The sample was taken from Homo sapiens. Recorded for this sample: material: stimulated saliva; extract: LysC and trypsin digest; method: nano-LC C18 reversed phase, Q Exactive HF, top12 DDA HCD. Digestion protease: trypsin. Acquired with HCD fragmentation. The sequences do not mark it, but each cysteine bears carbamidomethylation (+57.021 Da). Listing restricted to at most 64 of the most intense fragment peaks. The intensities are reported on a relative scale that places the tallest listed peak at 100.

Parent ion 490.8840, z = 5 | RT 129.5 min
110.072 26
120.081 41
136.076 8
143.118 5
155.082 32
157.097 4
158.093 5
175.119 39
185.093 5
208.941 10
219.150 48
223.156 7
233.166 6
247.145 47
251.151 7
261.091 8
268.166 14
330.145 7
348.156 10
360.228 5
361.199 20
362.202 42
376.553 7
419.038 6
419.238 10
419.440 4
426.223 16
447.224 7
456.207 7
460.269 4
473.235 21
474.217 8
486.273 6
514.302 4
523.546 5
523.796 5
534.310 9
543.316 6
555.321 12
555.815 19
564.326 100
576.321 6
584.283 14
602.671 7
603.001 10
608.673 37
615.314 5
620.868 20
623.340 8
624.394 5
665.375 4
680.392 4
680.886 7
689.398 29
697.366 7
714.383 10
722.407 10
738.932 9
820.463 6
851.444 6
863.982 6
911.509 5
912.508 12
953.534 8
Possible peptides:
  VFLPGLPSYVHIPSYRPPVRR (99%)
Backbone bonds with an ion: 13 of 20; From protein: Arachidonate 12-lipoxygenase, 12R-type (ALOX12B, O75342); Measured neutral mass: 2449.384 Da
Matched peaks: 110.072 = immonium H; 120.081 = immonium F; 136.076 = immonium Y; 155.082 = internal PG; 157.097 = internal PS-28; 158.093 = y1-17; 175.119 = y1; 185.093 = internal PS; 219.150 = a2; 223.156 = internal HI-28; 247.145 = b2; 251.151 = internal HI; 268.166 = internal LPG; 330.145 = internal PSY-18; 348.156 = internal PSY; 360.228 = b3; 376.553 = y9^3+; 419.038 = y18^5+; 419.238 = y18^5+ M+1; 419.440 = y18^5+ M+2; 447.224 = internal PSYV; 514.302 = b5; 555.321 = y9-18^2+; 555.815 = y9-17^2+; 564.326 = y9^2+; 576.321 = y14^3+; 584.283 = internal PSYVH; 608.673 = y15^3+; 615.314 = internal PGLPSY; 620.868 = y10^2+; 624.394 = y5; 665.375 = y17^3+; 680.392 = y11-18^2+; 680.886 = y11-17^2+; 689.398 = y11^2+; 697.366 = internal PSYVHI; 738.932 = y12^2+; 820.463 = y13^2+; 863.982 = y14^2+; 912.508 = y15^2+